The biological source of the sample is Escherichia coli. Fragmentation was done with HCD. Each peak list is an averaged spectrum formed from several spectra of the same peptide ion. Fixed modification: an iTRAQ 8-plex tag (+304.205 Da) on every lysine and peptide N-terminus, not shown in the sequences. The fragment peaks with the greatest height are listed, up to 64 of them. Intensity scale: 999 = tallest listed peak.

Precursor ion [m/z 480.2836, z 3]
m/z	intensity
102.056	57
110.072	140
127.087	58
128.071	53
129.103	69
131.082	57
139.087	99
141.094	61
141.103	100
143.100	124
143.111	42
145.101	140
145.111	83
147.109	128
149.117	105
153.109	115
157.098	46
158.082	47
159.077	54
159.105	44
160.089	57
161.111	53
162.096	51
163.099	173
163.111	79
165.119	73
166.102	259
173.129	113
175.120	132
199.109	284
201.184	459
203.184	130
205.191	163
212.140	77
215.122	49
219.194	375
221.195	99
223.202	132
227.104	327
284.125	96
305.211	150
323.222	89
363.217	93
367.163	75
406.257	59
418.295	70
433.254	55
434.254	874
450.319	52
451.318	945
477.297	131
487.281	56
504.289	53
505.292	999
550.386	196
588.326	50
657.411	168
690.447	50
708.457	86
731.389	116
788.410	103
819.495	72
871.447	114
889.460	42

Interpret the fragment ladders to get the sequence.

The precursor m/z of 480.2836 at charge 3+ translates to a neutral mass of 1437.829 Da.

y ions, from the C-terminus, starting at water plus a proton (19.018):
y1 451.318: +432.300 = K(+304.21)
y2 550.386: +99.068 = V
y4 708.457: +158.071 = tentatively A + S, or G + T, order unknown
Taking the last y ion from MH+ leaves 730.38 = an unassigned stretch

In the b series, reading runs from the N-terminus and begins at a proton (1.007):
b1 434.254: +433.247 = E with the terminal +304.21
b2 505.292: +71.038 = A
b4 731.389: +226.097 = tentatively E + P, order unknown
b5 788.410: +57.021 = G
b6 889.460: +101.050 = T
MH+ less water exceeds the last b ion by 531.37, corresponding to tentatively K(+304.21) + V, order unknown

From these steps alone: EA(226.097 Da)GTVK.

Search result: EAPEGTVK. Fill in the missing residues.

The gap of 226.097 is PE, calculated 226.095.
Calculated mass 1437.829 Da; observed 1437.829 Da.

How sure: firm
Fragment assignments:
m/z 102.056: E immonium
m/z 131.082: int(GT-CO)
m/z 159.077: int(GT)
m/z 199.109: int(PE-CO)
m/z 227.104: int(PE)
m/z 284.125: int(PEG)
m/z 305.211: tag ion
m/z 406.257: a1
m/z 434.254: b1
m/z 451.318: y1
m/z 477.297: a2
m/z 487.281: b2-H2O
m/z 505.292: b2
m/z 550.386: y2
m/z 690.447: y4-H2O
m/z 708.457: y4
m/z 731.389: b4
m/z 788.410: b5
m/z 819.495: y5-H2O
m/z 871.447: b6-H2O
m/z 889.460: b6